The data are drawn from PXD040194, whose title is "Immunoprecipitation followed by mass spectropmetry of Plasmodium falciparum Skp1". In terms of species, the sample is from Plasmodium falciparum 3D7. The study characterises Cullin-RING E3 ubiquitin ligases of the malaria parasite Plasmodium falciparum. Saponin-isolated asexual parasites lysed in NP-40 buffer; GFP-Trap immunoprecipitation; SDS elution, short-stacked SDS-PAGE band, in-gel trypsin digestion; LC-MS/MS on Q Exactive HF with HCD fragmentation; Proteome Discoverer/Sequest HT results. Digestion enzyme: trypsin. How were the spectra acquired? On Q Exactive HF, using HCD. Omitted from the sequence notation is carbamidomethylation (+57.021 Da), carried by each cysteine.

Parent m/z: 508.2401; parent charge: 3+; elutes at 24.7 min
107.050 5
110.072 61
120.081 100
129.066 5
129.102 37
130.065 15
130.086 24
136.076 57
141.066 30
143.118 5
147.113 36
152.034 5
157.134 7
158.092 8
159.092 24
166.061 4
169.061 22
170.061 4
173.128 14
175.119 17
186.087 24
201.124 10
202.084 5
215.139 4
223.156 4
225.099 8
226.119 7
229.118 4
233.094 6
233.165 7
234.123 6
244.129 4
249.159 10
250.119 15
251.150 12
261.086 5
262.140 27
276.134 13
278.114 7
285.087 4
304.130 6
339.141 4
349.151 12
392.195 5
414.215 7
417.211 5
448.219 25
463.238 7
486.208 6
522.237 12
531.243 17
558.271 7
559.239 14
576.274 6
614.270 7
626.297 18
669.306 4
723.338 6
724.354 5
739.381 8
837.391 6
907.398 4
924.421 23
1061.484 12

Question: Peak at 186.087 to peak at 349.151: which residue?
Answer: Gap of 163.064 observed, consistent with residue mass 163.063 for tyrosine (Y).

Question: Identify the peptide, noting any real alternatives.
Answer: ANYLHSNFQWDK (0.99)

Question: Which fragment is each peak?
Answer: 120.081: imm F; 110.072: imm H; 136.076: imm Y; 129.102: y1-H2O; 147.113: y1; 262.140: y2; 448.219: y3; 130.086: y1-NH3; 159.092: imm W; 186.087: b2; 924.421: y7; 169.061: b2-NH3; 531.243: y8++; 250.119: int NY-CO; 276.134: int FQ; 522.237: y8-H2O++; 251.150: int LH; 1061.484: y8; 349.151: b3; 225.099: int HS; 158.092: a2; 414.215: int YLH; 558.271: y4-H2O; 278.114: int NY; 576.274: y4; 486.208: int HSNF; 723.338: y5; 837.391: y6; 202.084: int SN; 392.195: y9+++; 244.129: y2-H2O; 339.141: int HSN; 907.398: y7-NH3; 223.156: int LH-CO